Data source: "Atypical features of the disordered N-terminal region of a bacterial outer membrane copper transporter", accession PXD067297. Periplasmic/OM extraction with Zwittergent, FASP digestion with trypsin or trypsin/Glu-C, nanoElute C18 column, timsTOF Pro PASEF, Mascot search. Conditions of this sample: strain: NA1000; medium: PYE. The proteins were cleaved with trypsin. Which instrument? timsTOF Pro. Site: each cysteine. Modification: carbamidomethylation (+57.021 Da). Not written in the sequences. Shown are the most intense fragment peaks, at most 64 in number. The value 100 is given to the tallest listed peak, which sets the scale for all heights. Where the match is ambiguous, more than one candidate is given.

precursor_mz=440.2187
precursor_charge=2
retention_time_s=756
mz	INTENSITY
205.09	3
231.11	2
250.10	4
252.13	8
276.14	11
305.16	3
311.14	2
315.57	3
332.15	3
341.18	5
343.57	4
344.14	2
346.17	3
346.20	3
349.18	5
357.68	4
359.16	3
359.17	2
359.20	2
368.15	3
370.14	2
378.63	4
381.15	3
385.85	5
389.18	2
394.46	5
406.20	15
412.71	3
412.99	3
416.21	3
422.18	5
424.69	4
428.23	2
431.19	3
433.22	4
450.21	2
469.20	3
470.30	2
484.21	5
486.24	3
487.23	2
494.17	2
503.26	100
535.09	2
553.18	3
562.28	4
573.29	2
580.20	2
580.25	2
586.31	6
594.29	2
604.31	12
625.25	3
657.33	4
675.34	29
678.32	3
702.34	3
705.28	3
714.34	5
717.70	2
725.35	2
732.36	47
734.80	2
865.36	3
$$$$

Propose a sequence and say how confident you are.
FGATPGSSR
Confidence in the match: 99%

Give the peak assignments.
205.09 b2+, 252.13 y5++, 276.14 b3+, 332.15 y3-NH3+, 349.18 y3+, 357.68 y8-H2O++, 359.17 b4-H2O+, 389.18 y4-NH3+, 406.20 y4+, 486.24 y5-NH3+, 503.26 y5+, 604.31 y6+, 657.33 y7-H2O+, 675.34 y7+, 714.34 y8-H2O+, 732.36 y8+

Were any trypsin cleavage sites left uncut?
No missed sites.

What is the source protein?
Acyl-CoA thioesterase II (CCNA_01877, A0A0H3C8E4), residues 21 to 29.